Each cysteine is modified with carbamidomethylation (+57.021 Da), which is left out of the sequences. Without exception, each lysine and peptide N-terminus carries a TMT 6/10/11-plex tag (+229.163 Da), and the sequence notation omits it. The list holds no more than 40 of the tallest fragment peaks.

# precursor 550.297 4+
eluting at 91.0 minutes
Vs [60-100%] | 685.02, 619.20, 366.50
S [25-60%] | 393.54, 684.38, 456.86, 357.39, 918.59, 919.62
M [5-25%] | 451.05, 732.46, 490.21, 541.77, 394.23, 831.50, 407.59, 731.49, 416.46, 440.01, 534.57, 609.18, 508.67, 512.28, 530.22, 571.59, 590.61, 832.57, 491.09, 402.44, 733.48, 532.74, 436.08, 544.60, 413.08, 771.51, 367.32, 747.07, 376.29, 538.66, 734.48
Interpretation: LM(+15.99)ANGVMGDGHPLFHK
Estimated confidence: 0.98
Modified residues: oxidation on M2; Molecular formula: C92[13C]8H158N24[15N]2O25S2; Protein: Chromodomain-helicase-DNA-binding protein 8 (CHD8, Q9HCK8); Residues: 2270-2285
Assigned peaks: 376.29 -> y1, 436.08 -> y5^2, 532.74 -> y7^2, 590.61 -> y8^2, 394.23 -> y8^3, 619.20 -> y9^2, 413.08 -> y9^3, 684.38 -> y10^2, 456.86 -> y10^3, 490.21 -> b2, 732.46 -> b5, 831.50 -> b6, 491.09 -> b2+i, 733.48 -> b5+i

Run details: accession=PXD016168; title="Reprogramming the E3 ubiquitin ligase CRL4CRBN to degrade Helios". The sample derives from Homo sapiens. Sample details: run type: fraction series; strain: Jurkat; material: cells; health: T-cell acute lymphoblastic leukemia cell line; time: 4 hours; tmt channels: vehicle (DMSO) x3, ALV1 1 µM, ALV2 1 µM; fraction: 15. Proteins were cut into peptides with trypsin. For these measurements the instrument was Orbitrap Fusion Lumos and fragmentation was done by CID. Fragment masses are of low resolution, good to about 0.5 m/z.